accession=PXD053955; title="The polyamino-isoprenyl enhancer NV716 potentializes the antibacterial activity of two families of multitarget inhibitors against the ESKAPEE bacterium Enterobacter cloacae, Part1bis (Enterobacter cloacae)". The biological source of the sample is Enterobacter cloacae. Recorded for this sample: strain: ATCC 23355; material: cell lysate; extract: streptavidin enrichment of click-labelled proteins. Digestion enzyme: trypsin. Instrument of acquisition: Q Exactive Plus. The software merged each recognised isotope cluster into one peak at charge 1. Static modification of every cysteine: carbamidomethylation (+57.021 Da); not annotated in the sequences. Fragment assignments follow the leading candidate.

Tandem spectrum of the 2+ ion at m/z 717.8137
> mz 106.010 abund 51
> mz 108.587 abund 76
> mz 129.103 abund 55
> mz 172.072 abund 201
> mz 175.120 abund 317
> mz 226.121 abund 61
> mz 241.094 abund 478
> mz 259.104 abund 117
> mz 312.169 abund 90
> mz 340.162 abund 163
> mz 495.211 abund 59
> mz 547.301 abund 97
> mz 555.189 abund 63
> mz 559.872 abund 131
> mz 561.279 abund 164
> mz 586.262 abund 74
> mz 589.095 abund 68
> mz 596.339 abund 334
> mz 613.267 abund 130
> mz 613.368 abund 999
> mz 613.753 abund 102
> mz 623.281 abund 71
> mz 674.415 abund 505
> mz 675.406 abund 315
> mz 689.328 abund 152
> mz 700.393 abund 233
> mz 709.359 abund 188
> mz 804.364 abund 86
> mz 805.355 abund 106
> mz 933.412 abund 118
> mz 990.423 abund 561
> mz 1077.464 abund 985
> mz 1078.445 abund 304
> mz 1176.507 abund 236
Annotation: y1 +R 175.12; y5 561.28; y6 +Q 689.33; y7 +D 804.36; y8 +E 933.41; y9 +G 990.42; y10 +S 1077.46; y11 +V 1176.51; b2 +NG 172.07; b3 +S 259.10; y12-H2O²⁺ 623.28; b3-H2O 241.09; b4-H2O 340.16; b7-H2O 613.27
Putative IDs:
1. NGSVSGEDQTNNGR	0.99
Formula: C53H87N21O26
Matched intensity: 49%